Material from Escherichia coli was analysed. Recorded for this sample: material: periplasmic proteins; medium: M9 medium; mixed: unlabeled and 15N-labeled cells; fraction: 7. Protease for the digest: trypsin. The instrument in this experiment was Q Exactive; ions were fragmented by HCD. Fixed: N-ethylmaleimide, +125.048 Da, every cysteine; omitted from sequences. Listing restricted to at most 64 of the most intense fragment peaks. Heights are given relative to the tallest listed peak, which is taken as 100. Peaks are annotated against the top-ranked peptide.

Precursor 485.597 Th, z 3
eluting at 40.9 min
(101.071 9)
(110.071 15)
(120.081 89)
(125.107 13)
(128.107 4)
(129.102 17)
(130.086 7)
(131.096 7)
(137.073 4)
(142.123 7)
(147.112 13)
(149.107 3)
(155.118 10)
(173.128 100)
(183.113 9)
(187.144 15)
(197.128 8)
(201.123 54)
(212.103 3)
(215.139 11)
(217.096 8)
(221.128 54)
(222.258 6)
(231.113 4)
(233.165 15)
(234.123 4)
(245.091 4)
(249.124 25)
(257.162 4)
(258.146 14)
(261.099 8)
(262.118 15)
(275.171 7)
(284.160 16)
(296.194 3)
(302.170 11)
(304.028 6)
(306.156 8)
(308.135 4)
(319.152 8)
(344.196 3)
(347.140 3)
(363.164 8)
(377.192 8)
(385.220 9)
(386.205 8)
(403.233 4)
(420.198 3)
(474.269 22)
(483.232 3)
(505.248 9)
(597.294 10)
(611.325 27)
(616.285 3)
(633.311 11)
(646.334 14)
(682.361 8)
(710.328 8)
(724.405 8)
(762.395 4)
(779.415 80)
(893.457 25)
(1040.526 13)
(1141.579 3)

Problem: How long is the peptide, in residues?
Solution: Peptide length = 13 residues.

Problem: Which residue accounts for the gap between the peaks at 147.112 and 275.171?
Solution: The interval measures 128.059 and matches glutamine (Q), residue mass 128.059.

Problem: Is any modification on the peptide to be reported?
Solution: Negative.

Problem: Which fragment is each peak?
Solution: y1 +K = 147.11, y2 +Q = 275.17, y3 +Q = 403.23, y4 +A = 474.27, y5 +H = 611.33, y6 +A = 682.36, y7 +P = 779.42, y8 +N = 893.46, y9 +F = 1040.53, y10 +T = 1141.58, b2 +LS = 201.12, y1-H2O = 129.10, y1-NH3 = 130.09, y2-H2O = 257.16, y2-NH3 = 258.15, y3-H2O = 385.22, y3-NH3 = 386.21, y7-NH3 = 762.40, b2-H2O = 183.11, b3-H2O = 296.19, a2 = 173.13, internal LT-CO = 187.14, internal LT-H2O = 197.13, internal NP = 212.10, internal LT = 215.14, internal TF-CO = 221.13, internal TF-H2O = 231.11, internal FN-CO = 234.12, internal TF = 249.12, internal FN = 262.12, internal SLT-H2O = 284.16, internal SLT = 302.17, internal PAH = 306.16, internal TFN = 363.16, internal PAHA = 377.19, internal NPAH = 420.20, internal PAHAQ = 505.25, internal PAHAQQ = 633.31, imm. Q = 101.07, imm. H = 110.07, imm. F = 120.08

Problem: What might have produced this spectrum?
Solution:
* LSLTFNPAHAQQK (0.99)

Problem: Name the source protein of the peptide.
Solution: Protein YnjB (ynjB, P76223), residues 263 to 275.

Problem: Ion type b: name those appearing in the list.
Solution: b2.

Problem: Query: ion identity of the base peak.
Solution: The signal at m/z 173.128 corresponds to a2, namely the first 2 residues (LS), charge 1+, minus CO.